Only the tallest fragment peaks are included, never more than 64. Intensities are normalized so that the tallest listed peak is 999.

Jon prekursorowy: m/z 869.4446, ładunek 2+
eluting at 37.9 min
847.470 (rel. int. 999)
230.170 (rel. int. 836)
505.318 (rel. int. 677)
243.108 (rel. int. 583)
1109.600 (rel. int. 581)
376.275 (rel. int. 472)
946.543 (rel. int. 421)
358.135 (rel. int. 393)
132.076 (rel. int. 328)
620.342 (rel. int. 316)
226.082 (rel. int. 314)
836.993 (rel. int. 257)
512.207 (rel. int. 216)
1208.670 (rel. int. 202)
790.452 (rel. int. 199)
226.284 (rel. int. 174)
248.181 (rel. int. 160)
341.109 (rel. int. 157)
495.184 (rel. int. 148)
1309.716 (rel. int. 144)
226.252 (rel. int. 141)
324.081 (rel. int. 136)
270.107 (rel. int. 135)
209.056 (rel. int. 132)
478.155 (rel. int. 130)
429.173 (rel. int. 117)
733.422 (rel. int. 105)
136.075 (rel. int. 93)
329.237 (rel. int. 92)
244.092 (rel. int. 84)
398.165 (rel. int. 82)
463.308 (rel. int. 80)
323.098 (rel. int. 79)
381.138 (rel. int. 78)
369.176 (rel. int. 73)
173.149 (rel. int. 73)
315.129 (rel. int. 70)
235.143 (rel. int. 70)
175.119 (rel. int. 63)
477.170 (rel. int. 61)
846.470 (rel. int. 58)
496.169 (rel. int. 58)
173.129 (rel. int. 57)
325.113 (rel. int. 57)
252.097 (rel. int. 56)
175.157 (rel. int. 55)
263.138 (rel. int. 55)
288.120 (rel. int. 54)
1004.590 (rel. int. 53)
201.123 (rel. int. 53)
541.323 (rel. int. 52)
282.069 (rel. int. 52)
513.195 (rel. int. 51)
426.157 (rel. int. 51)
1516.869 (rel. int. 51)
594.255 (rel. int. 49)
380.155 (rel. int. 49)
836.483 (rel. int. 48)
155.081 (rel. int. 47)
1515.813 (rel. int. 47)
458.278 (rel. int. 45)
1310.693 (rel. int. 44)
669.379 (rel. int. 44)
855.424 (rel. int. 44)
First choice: NQDATVYVGGLDEK[TMT6plex]
Probability correct: 0.99
Mods: a TMT 6/10/11-plex tag on K14; Elemental formula: C72[13C]4H121N18[15N]O27; Calculated mass: 1736.8784 Da; Matched intensity: 70%; Source protein: Splicing factor 3B subunit 4 (SF3B4, Q15427); Residues: 10-23; Protein's organism: Homo sapiens; Order not fixed by the main ion series: N1-Q2
Identified fragments: 136.075: Imm-Y | 173.129: internal TV-CO | 201.123: internal TV | 226.082: b2-NH3 | 230.170: whole tag | 235.143: internal VY-CO | 243.108: b2 | 244.092: internal QD | 263.138: internal VY | 270.107: internal DAT-H2O | 288.120: internal DAT | 315.129: internal QDA | 341.109: b3-NH3 | 358.135: b3 | 376.275: y1 | 429.173: b4 | 505.318: y2 | 512.207: b5-H2O | 513.195: b5-NH3 | 620.342: y3 | 733.422: y4 | 790.452: y5 | 847.470: y6 | 946.543: y7 | 1109.600: y8 | 1208.670: y9 | 1309.716: y10

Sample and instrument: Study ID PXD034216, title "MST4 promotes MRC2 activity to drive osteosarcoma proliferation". Biological source: Homo sapiens. Conditions of this sample: strain: SaOS-2; material: osteosarcoma cells; tmt mix: MST4 overexpression and empty vector control, three replicates each. Proteins were cut into peptides with trypsin. Mass spectrometer: Orbitrap Fusion. Fragmentation method: HCD.